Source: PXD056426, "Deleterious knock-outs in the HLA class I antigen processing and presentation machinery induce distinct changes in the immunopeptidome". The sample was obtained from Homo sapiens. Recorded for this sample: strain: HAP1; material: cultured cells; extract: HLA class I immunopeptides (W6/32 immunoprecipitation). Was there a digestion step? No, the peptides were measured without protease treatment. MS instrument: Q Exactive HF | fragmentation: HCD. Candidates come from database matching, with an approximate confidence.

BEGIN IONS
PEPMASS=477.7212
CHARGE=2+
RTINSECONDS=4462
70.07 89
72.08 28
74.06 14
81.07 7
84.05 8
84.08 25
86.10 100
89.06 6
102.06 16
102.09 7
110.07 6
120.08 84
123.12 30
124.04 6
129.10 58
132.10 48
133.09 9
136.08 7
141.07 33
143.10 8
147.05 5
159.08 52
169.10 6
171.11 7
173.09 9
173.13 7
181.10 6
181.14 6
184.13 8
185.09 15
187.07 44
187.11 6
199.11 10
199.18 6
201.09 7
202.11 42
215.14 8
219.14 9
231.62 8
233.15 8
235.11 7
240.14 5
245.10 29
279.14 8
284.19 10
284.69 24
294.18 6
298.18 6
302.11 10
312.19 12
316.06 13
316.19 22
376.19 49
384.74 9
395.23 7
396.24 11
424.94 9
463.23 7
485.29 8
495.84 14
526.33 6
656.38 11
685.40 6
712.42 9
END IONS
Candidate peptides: {"GEFSASPM[+15.9949]L": "near certain, 99%"}
Modifications: oxidation on M8; Monoisotopic mass: 953.4164 Da; Error: +11.9 ppm; Matched intensity: 50%; Taxon: Homo sapiens; Measured neutral mass: 953.428 Da
Ion assignments: 70.07 immonium P; 84.05 immonium E-H2O; 86.10 immonium L/I; 102.06 immonium E; 120.08 immonium F; 132.10 y1; 159.08 a2; 185.09 int SP; 187.07 b2; 215.14 y2-CH4SO; 235.11 int FS; 245.10 int PM[+15.9949]; 279.14 y2; 312.19 y3-CH4SO; 376.19 y3; 463.23 y4